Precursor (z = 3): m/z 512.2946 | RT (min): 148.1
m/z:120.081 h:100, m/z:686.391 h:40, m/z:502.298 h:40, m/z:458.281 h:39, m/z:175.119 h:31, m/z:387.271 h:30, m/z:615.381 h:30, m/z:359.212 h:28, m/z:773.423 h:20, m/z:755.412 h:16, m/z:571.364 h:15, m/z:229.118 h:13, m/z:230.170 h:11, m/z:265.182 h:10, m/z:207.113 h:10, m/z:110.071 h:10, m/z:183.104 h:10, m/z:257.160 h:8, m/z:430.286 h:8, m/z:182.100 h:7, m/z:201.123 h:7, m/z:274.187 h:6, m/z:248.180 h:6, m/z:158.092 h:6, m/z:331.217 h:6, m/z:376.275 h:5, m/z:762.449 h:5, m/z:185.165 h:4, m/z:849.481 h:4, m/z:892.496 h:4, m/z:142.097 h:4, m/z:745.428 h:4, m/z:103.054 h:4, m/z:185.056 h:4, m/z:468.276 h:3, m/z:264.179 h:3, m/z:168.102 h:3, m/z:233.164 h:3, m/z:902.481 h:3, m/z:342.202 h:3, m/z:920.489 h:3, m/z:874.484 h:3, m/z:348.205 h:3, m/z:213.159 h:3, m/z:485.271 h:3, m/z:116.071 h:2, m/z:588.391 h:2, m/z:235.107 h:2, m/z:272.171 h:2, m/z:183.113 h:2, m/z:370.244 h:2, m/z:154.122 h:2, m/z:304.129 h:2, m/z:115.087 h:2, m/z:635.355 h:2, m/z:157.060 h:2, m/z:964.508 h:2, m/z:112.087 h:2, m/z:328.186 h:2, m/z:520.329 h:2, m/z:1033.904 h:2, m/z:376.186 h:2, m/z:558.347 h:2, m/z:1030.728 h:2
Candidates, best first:
#1 [TMT6plex]-EVLDSFLDLVR 0.99
Mods: a TMT 6/10/11-plex tag on the N-terminus
Chemical formula: C67[13C]4H116N15[15N]O21
Calculated monoisotopic mass: 1533.8605 Da
Precursor mass error: +0.9 ppm
Bonds covered: 10 of 10
Protein: Amino acid transporter (Slc1a5, Q5U647)
Species: Mus musculus
Fragment ions: y1 +R 175.119; y2 +V 274.187; y3 +L 387.271; y4 +D 502.298; y5 +L 615.381; y6 +F 762.449; y7 +S 849.481; y8 +D 964.508; b1 +[TMT6plex]-E 359.212; b2 +V 458.281; b3 +L 571.364; b4 +D 686.391; b5 +S 773.423; b6 +F 920.489; y1-NH3 158.092; y2-NH3 257.160; y3-NH3 370.244; y4-NH3 485.271; y6-NH3 745.428; b5-H2O 755.412; b6-H2O 902.481; a1 331.217; a2 430.286; a6 892.496; internal-VL-CO 185.165; internal-LD-CO 201.123; internal-SF-CO 207.113; internal-VL 213.159; internal-LD 229.118; internal-SF 235.107; internal-VLD 328.186; internal-LDL 342.202; internal-FLD 376.186; imm. R-NH3 112.087; imm. F 120.081; whole tag 230.170

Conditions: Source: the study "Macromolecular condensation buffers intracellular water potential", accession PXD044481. Species: Mus musculus. Experimental condition: material: primary lung fibroblasts; tmt channels: control, hypoosmotic, hyperosmotic, low temperature, high temperature (duplicates) mixed in one run. Proteolysis was carried out with trypsin. Peptides were fragmented with HCD and the spectra were recorded on Q Exactive.